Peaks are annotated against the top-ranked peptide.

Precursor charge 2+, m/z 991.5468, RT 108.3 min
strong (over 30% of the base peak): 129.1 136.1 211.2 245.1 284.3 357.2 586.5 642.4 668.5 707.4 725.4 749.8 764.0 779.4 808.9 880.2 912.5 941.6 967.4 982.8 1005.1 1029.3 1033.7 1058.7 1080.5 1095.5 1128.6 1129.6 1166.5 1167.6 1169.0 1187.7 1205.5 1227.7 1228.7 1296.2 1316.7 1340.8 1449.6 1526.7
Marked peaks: {"129.1": "y1-H2O", "136.1": "Imm-Y", "211.2": "b2-NH3", "586.5": "y4", "642.4": "b6", "982.8": "parent-H2O^2", "1128.6": "y9", "1129.6": "y9 13C", "1227.7": "y10", "1228.7": "y10 13C", "1340.8": "y11"}
Suggested sequence: INSVLDIVAKVEDYYLK, 90%
Modified residues: none; Calculated mass: 1981.0772 Da; Error: +0.9 ppm; Neutral mass: 1981.079 Da; Residues the ladder does not order: I1-D6, A9-D13, Y14-K17

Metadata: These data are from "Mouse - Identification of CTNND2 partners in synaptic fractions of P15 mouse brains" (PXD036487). The sample under study is from Mus musculus. The sample: strain: Swiss; material: brain synaptic membrane fraction; time: postnatal day 15. The digestion used trypsin. Acquisition: HCD on Orbitrap Fusion. The fragment scans are low resolution (about ±0.5 m/z).